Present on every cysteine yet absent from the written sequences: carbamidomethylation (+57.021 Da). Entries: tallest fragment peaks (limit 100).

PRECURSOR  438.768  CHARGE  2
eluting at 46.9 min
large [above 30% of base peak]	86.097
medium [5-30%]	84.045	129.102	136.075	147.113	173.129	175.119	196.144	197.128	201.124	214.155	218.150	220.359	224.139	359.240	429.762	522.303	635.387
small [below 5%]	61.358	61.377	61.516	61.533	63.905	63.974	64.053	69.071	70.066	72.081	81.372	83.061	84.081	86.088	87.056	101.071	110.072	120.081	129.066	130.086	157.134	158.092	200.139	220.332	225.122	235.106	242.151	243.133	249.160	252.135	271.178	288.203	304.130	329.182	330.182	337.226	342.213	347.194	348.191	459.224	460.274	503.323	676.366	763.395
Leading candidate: QLLYAIR
Probability: 99%
Elemental formula: C41H69N11O10
Theoretical neutral mass: 875.5229 Da
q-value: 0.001
Protein match: Ryanodine receptor (RyR, Q24498)
Position in protein: 1795-1801
Taxon: Drosophila melanogaster
Neutral mass: 875.521 Da
Stretches of unproven order: Q1-L2
Explained peaks: 175.119 y1+, 288.203 y2+, 359.240 y3+, 522.303 y4+, 635.387 y5+, 242.151 b2+, 158.092 y1-NH3+, 271.178 y2-NH3+, 342.213 y3-NH3+, 224.139 b2-H2O+, 225.122 b2-NH3+, 337.226 b3-H2O+, 101.071 a1+, 214.155 a2+, 429.762 precursor-H2O++, 235.106 internal YA, 348.191 internal LYA, 84.045 Q-NH3 immonium, 86.097 L/I immonium, 136.075 Y immonium

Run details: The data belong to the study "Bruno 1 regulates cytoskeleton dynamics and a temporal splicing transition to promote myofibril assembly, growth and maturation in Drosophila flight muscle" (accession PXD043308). Sample from Drosophila melanogaster. Sample conditions: material: flight muscle. Digestion protease: trypsin. The fragmentation method was HCD, and the measurements were made on Q Exactive HF.